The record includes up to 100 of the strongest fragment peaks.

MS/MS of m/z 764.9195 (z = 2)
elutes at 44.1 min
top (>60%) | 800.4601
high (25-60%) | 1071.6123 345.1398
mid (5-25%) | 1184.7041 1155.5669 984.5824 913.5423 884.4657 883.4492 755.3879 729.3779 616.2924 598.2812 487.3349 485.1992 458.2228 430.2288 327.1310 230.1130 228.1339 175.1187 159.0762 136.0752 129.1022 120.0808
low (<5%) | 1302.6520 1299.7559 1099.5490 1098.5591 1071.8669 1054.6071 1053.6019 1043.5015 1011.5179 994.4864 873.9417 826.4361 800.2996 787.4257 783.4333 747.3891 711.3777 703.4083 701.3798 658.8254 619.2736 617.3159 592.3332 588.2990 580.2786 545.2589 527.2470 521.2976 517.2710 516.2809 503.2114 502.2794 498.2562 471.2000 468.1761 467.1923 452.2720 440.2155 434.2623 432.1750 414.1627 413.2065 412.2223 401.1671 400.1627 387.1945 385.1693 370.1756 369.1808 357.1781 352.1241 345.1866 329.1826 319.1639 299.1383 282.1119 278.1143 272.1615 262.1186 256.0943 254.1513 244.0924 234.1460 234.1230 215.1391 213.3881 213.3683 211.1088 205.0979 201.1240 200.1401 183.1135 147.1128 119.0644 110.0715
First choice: TGADISAIPTDAIKR (0.99)
Calculated mass: 1527.8257 Da
Error: -0.8 ppm
Share of listed intensity explained: 62%
Bond coverage: 10 of 14
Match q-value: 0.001
Measured neutral mass: 1527.824 Da
Termini: one end was not made by the enzyme
Peak identities:
m/z 175.1187: y1 +R
m/z 487.3349: y4 +AIK
m/z 703.4083: y6 +TD
m/z 800.4601: y7 +P
m/z 913.5423: y8 +I
m/z 984.5824: y9 +A
m/z 1071.6123: y10 +S
m/z 1184.7041: y11 +I
m/z 159.0762: b2 +TG
m/z 230.1130: b3 +A
m/z 345.1398: b4 +D
m/z 458.2228: b5 +I
m/z 545.2589: b6 +S
m/z 616.2924: b7 +A
m/z 729.3779: b8 +I
m/z 826.4361: b9 +P
m/z 783.4333: y7-NH3
m/z 1053.6019: y10-H2O
m/z 327.1310: b4-H2O
m/z 440.2155: b5-H2O
m/z 527.2470: b6-H2O
m/z 598.2812: b7-H2O
m/z 430.2288: a5
m/z 588.2990: a7
m/z 701.3798: a8
m/z 183.1135: internal-IS-H2O
m/z 201.1240: internal-IS
m/z 244.0924: internal-GAD
m/z 254.1513: internal-ISA-H2O
m/z 272.1615: internal-ISA
m/z 357.1781: internal-GADI
m/z 385.1693: internal-PTDA
m/z 498.2562: internal-PTDAI
m/z 1054.6071: y10-H2O M+1

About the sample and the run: Source species: Maribacter sp. MAR_2009_72. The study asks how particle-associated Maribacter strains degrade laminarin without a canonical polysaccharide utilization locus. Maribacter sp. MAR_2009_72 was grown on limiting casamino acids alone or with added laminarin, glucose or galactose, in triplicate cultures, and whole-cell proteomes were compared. Recorded for this sample: strain: MAR_2009_72 (DSM 29384); material: cells; medium: HaHa_100V with 0.3 g/L casamino acids; treatment: galactose; dose: 2 g/L; time: harvest at OD600 0.25. Proteins were cut into peptides with trypsin. Acquisition: HCD on Q Exactive HF.